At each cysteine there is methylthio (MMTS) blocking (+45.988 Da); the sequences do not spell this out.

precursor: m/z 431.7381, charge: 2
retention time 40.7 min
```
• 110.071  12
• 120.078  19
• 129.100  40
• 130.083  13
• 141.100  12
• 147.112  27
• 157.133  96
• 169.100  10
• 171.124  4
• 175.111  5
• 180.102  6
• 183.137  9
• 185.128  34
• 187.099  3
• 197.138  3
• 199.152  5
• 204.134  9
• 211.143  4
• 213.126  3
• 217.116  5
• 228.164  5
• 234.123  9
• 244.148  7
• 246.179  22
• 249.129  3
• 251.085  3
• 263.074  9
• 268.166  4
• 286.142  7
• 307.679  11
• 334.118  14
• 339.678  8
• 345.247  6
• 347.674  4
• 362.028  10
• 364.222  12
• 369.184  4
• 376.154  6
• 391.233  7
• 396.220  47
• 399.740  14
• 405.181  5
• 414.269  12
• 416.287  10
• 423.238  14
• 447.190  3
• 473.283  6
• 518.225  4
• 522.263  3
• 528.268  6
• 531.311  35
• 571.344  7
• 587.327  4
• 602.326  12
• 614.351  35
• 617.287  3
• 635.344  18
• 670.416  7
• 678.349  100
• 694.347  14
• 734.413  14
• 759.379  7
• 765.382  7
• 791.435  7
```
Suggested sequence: ALM(ox)DAVVK, 0.99
Modifications: oxidation on M3
Precursor mass error: -1.6 ppm
Matched intensity: 56%
Backbone bonds with an ion: 7 of 7
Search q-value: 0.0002
Protein's organism: Heligmosomoides polygyrus
Measured neutral mass: 861.462 Da
Residues the ladder does not order: none
Fragment ions:
```
• 110.071  12 unassigned
• 120.078  19 unassigned
• 129.100  40 unassigned
• 130.083  13 unassigned
• 141.100  12 unassigned
• 147.112  27 y1
• 157.133  96 a2
• 169.100  10 unassigned
• 171.124  4 unassigned
• 175.111  5 unassigned
• 180.102  6 unassigned
• 183.137  9 unassigned
• 185.128  34 b2
• 187.099  3 unassigned
• 197.138  3 unassigned
• 199.152  5 unassigned
• 204.134  9 unassigned
• 211.143  4 unassigned
• 213.126  3 unassigned
• 217.116  5 unassigned
• 228.164  5 unassigned
• 234.123  9 unassigned
• 244.148  7 unassigned
• 246.179  22 y2
• 249.129  3 unassigned
• 251.085  3 unassigned
• 263.074  9 unassigned
• 268.166  4 b3-CH4SO
• 286.142  7 unassigned
• 307.679  11 y6-CH4SO++
• 334.118  14 unassigned
• 339.678  8 y6++
• 345.247  6 y3
• 347.674  4 unassigned
• 362.028  10 unassigned
• 364.222  12 y7-CH4SO++
• 369.184  4 unassigned
• 376.154  6 int LM(ox)D
• 391.233  7 unassigned
• 396.220  47 y7++
• 399.740  14 p-CH4SO++
• 405.181  5 unassigned
• 414.269  12 unassigned
• 416.287  10 y4
• 423.238  14 unassigned
• 447.190  3 b4
• 473.283  6 unassigned
• 518.225  4 b5
• 522.263  3 unassigned
• 528.268  6 unassigned
• 531.311  35 y5
• 571.344  7 unassigned
• 587.327  4 unassigned
• 602.326  12 unassigned
• 614.351  35 y6-CH4SO
• 617.287  3 b6
• 635.344  18 unassigned
• 670.416  7 unassigned
• 678.349  100 y6
• 694.347  14 unassigned
• 734.413  14 unassigned
• 759.379  7 unassigned
• 765.382  7 unassigned
• 791.435  7 y7
```

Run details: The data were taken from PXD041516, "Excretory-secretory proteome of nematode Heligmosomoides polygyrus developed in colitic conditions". Biological source: Heligmosomoides polygyrus bakeri. Conditions of this sample: material: excretory-secretory products; time: L4 stage (6 days post infection). Enzymatic digestion was performed using trypsin. Instrument | LTQ Orbitrap Elite.